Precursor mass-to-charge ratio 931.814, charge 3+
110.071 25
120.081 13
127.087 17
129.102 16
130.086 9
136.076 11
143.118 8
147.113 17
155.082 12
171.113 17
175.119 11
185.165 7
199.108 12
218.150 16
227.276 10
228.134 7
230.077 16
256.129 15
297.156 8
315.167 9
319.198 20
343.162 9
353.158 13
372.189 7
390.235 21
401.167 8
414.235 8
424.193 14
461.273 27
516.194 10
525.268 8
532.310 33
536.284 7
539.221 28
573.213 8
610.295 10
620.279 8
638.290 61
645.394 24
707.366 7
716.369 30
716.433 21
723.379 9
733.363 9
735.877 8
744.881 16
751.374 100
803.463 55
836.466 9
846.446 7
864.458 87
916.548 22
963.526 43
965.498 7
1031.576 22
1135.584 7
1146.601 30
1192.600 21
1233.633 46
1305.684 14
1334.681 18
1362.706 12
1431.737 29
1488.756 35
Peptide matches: {"SQHADVLIVNGGLGPTSDDLSALAAATAK at M+1": "90%"}
Modifications: none; Formula: C119H198N34O43; Cleavages seen: 23 of 28; Residues whose order the peaks leave open: S1-H3, N10-L13
Fragment annotation:
mz,ion
110.071,imm. H
127.087,int. GP-CO
129.102,y1-H2O
130.086,y1-NH3
143.118,int. GL-CO
147.113,y1
155.082,int. GP
171.113,int. GL
199.108,int. PT
218.150,y2
228.134,int. GGL
256.129,int. GPT
315.167,int. AAAT
319.198,y3
343.162,int. GPTS
353.158,b3
390.235,y4
401.167,int. PTSD
424.193,b4
461.273,y5
516.194,int. PTSDD
532.310,y6
539.221,b5
610.295,a6
620.279,b6-H2O
638.290,b6
645.394,y7
707.366,y15-H2O++
716.369,y15++
716.433,y8
723.379,a7
733.363,b7-H2O
735.877,y16-H2O++
744.881,y16++
751.374,b7
803.463,y9
836.466,a8
846.446,b8-H2O
864.458,b8
916.548,y10
963.526,b9
1031.576,y11
1146.601,y12
1233.633,y13
1334.681,y14
1431.737,y15
1488.756,y16

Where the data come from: Digestion was done with trypsin. Frag. method: HCD.